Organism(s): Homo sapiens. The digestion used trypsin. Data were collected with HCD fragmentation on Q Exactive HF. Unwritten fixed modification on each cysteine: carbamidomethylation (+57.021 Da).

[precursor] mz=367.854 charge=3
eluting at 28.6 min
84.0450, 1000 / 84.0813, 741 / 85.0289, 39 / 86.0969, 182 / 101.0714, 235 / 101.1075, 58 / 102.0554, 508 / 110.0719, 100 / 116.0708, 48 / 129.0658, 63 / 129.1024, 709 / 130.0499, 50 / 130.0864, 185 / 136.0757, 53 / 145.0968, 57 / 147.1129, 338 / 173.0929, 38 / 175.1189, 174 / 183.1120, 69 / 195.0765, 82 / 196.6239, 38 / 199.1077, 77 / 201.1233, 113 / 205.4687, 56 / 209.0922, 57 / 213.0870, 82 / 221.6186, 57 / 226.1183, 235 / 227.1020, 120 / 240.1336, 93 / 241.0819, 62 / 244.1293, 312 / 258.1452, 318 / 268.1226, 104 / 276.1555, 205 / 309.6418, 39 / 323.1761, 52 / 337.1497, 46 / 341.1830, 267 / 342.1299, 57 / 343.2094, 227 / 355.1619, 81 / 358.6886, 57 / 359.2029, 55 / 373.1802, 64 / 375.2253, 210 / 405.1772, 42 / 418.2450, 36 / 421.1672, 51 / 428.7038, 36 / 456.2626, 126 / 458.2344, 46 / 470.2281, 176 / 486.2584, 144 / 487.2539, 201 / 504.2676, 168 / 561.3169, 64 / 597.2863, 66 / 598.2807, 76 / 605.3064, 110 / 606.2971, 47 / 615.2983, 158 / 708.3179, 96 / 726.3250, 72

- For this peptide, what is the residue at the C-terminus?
  It is lysine (K).

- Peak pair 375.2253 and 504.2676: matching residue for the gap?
  Observed 129.0423, residue mass 129.0426, matched to glutamate (E).

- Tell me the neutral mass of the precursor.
  The neutral mass is 1100.540 Da, from (m/z − 1.00728) × 3.

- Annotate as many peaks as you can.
  147.1129,y1
276.1555,y2
375.2253,y3
504.2676,y4
244.1293,b2
341.1830,b3
470.2281,b4
598.2807,b5
129.1024,y1-H2O
130.0864,y1-NH3
258.1452,y2-H2O
486.2584,y4-H2O
615.2983,y5-NH3
226.1183,b2-H2O
227.1020,b2-NH3
355.1619,b6-H2O++
101.1075,a1
342.1299,int. DPE
84.0450,imm(E-H2O)
84.0813,imm(K-NH3)
101.0714,imm(Q)
102.0554,imm(E)

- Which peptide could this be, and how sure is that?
  KDPEQEVEK
Certainty: 0.99

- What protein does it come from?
  Serrate RNA effector molecule homolog (SRRT, Q9BXP5), residues 691 to 699.

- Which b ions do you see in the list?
  b2, b3, b4 and b5.

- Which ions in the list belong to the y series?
  y1, y2, y3 and y4.